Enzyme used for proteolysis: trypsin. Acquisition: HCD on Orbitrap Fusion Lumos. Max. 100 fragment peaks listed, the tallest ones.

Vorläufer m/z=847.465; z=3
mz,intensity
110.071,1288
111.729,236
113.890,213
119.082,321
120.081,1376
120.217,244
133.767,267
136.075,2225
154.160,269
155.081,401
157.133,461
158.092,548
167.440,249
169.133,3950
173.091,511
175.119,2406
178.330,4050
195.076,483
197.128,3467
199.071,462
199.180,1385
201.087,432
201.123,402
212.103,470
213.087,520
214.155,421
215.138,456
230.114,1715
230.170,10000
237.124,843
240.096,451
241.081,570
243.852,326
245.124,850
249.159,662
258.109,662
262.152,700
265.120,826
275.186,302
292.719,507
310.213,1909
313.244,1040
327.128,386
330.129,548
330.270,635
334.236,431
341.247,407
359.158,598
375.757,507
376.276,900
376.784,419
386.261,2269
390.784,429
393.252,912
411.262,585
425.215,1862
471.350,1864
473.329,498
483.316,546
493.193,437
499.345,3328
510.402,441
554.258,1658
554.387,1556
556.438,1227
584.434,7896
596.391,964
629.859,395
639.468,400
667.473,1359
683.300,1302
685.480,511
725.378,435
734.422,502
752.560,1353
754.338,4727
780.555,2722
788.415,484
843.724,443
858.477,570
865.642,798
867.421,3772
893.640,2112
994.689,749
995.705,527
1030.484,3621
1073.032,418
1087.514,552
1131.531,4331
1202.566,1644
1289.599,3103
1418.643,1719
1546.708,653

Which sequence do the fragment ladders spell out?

A neutral mass of 2539.373 Da follows from the precursor at m/z 847.465 with charge 3+.

y ions in order from the C-terminus, measured from water plus a proton (19.018):
y1 175.119: +156.101 = R
y2 262.152: +87.033 = S
y3 425.215: +163.063 = Y
y4 554.258: +129.043 = E
y5 683.300: +129.042 = E
y6 754.338: +71.038 = A
y7 867.421: +113.083 = L/I
y8 1030.484: +163.063 = Y
y9 1131.531: +101.047 = T
y10 1202.566: +71.035 = A
y11 1289.599: +87.033 = S
y12 1418.643: +129.044 = E
y13 1546.708: +128.065 = Q
Spacing between the final y ion and MH+: 993.67 = residues not identified by this step

b ladder as read from the N-terminus, with a proton (1.007) as the base:
b ion 584.434: +583.427 = residues not identified by this step
b ion 780.555: +196.121 = perhaps P + V (order unknown)
b ion 893.640: +113.085 = L/I
b ion 994.689: +101.049 = T

Putting the steps together: <gap 583.427><gap 196.121>LTQESATYLAEEYSR. This is not a full sequence. I and L are not distinguished.

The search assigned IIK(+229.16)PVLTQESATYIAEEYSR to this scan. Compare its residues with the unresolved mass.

Gap 583.427 -> IIK(+229.16) (583.426)
Gap 196.121 -> PV (196.121)
Peptide mass: 2539.374 Da (calculated).

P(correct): 98%
What each peak is: 230.170: cleaved tag, 584.434: b3, 754.338: y6, 1131.531: y9, 169.133: internal PV-28, 867.421: y7, 1030.484: y8, 197.128: internal PV, 1289.599: y11, 780.555: b5, 175.119: y1, 136.075: imm. Y, 893.640: b6, 310.213: internal PVL, 471.350: internal IK(+229.16), 425.215: y3, 1418.643: y12, 230.114: internal TQ, 554.258: y4, 1202.566: y10, 554.387: internal K(+229.16)PV, 199.180: a2, 667.473: internal IK(+229.16)PV, 752.560: a5, 683.300: y5, 556.438: a3, 245.124: y2-17, 237.124: internal TY-28, 265.120: internal TY, 865.642: a6, 994.689: b7, 262.152: y2, 258.109: internal QE, 1546.708: y13, 359.158: internal TQE, 411.262: internal PVLT, 158.092: y1-17, 330.129: internal AEE, 173.091: internal AT, 292.719: b3^2+, 212.103: internal TQ-18, 215.138: internal LT, 240.096: internal QE-18, 493.193: internal AEEY, 201.087: internal AE, 390.784: b5^2+, 341.247: b4^2+, 155.081: internal AT-18